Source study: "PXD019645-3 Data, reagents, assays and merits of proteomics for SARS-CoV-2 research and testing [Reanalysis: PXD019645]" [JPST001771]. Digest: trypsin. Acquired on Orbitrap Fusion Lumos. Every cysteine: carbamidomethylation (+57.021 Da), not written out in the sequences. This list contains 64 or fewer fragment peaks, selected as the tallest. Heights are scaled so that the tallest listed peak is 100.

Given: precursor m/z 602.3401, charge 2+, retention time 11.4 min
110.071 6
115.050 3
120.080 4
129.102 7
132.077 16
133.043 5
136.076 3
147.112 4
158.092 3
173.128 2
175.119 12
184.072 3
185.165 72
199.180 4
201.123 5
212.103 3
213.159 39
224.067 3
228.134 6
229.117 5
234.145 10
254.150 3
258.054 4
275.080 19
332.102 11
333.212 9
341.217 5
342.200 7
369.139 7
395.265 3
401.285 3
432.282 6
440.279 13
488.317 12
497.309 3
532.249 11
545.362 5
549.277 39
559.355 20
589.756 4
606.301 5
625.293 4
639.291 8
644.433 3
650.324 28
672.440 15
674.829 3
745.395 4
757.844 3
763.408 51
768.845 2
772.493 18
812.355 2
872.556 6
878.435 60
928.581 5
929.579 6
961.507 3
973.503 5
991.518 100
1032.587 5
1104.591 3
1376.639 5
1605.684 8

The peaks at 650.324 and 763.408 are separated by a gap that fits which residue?
Observed difference: 113.084. Matching residue: leucine or isoleucine (L/I). Residue mass: 113.084.

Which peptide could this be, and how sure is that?
VILDLTPNYR [confident]

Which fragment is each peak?
136.076 = immonium Y | 158.092 = y1-NH3 | 175.119 = y1 | 185.165 = a2 | 201.123 = internal LD-CO | 212.103 = internal PN | 213.159 = b2 | 229.117 = internal LD | 342.200 = internal ILD | 532.249 = y4-NH3 | 549.277 = y4 | 650.324 = y5 | 745.395 = y6-H2O | 763.408 = y6 | 878.435 = y7 | 973.503 = y8-H2O | 991.518 = y8
Further peaks fit a co-eluting peptide: VGTTEKEHEEHVCSILASLLR/4 at m/z 602.81, with 401.285 = y3 | 488.317 = y4 | 559.355 = y5 | 672.440 = y6 | 872.556 = y8 | 1032.587 = y9 | 1376.639 = b12